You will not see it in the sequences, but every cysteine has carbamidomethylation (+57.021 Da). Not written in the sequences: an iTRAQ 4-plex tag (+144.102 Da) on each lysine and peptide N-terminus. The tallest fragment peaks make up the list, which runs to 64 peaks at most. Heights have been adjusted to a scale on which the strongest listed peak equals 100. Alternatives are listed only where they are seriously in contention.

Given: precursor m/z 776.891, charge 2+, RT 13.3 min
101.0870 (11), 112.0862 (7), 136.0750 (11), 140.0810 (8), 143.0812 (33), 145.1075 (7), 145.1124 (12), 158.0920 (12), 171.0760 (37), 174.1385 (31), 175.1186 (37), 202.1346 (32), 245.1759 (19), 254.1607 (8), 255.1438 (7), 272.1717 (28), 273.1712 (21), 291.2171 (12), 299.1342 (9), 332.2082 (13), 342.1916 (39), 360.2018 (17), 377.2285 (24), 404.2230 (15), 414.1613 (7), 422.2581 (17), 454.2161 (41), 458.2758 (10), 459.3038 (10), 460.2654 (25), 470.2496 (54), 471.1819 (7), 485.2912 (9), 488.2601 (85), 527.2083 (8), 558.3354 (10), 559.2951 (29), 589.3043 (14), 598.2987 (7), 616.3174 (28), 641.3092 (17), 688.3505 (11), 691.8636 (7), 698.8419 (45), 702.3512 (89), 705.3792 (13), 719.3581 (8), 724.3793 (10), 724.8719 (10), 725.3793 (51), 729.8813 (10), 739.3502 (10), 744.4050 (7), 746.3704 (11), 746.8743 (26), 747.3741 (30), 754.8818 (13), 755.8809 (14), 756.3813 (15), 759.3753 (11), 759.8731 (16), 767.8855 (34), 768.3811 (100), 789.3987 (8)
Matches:
- GASQAGMTGYGRPR | 0.99
PTMs: only the fixed ones | Chemical formula: C61[13C]3H105N22[15N]O20S | Calculated mass: 1551.7698 Da | Matched intensity: 51% | Cleavages seen: 10 of 13 | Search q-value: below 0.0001 | Protein: Transgelin (TAGLN, Q01995) | Observed mass: 1551.767 Da | Stretches of unproven order: M7-T8, G9-Y10, G11-R12
Ions assigned:
101.0870 11 unassigned
112.0862 7 immonium R-NH3
136.0750 11 immonium Y
140.0810 8 unassigned
143.0812 33 unassigned
145.1075 7 unassigned
145.1124 12 unassigned
158.0920 12 y1-NH3+
171.0760 37 unassigned
174.1385 31 a1+
175.1186 37 y1+
202.1346 32 b1+
245.1759 19 a2+
254.1607 8 y2-H2O+
255.1438 7 y2-NH3+
272.1717 28 y2+
273.1712 21 b2+
291.2171 12 unassigned
299.1342 9 unassigned
332.2082 13 a3+
342.1916 39 b3-H2O+
360.2018 17 b3+
377.2285 24 unassigned
404.2230 15 unassigned
414.1613 7 unassigned
422.2581 17 unassigned
454.2161 41 unassigned
458.2758 10 unassigned
459.3038 10 unassigned
460.2654 25 a4+
470.2496 54 b4-H2O+
471.1819 7 unassigned
485.2912 9 y4+
488.2601 85 b4+
527.2083 8 unassigned
558.3354 10 unassigned
559.2951 29 b5+
589.3043 14 unassigned
598.2987 7 b6-H2O+
616.3174 28 b6+
641.3092 17 b12++
688.3505 11 y6-NH3+
691.8636 7 unassigned
698.8419 45 unassigned
702.3512 89 unassigned
705.3792 13 y6+
719.3581 8 unassigned
724.3793 10 unassigned
724.8719 10 unassigned
725.3793 51 unassigned
729.8813 10 unassigned
739.3502 10 unassigned
744.4050 7 unassigned
746.3704 11 unassigned
746.8743 26 unassigned
747.3741 30 unassigned
754.8818 13 unassigned
755.8809 14 unassigned
756.3813 15 unassigned
759.3753 11 unassigned
759.8731 16 unassigned
767.8855 34 precursor-H2O++
768.3811 100 precursor-NH3++
789.3987 8 y7-NH3+

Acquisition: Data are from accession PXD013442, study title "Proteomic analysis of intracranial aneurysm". The sample was obtained from Homo sapiens. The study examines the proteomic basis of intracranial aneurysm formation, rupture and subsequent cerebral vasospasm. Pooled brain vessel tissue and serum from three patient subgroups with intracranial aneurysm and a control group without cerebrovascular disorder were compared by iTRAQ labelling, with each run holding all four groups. Protease for the digest: trypsin. Instrument: LTQ Orbitrap (fragmentation by HCD).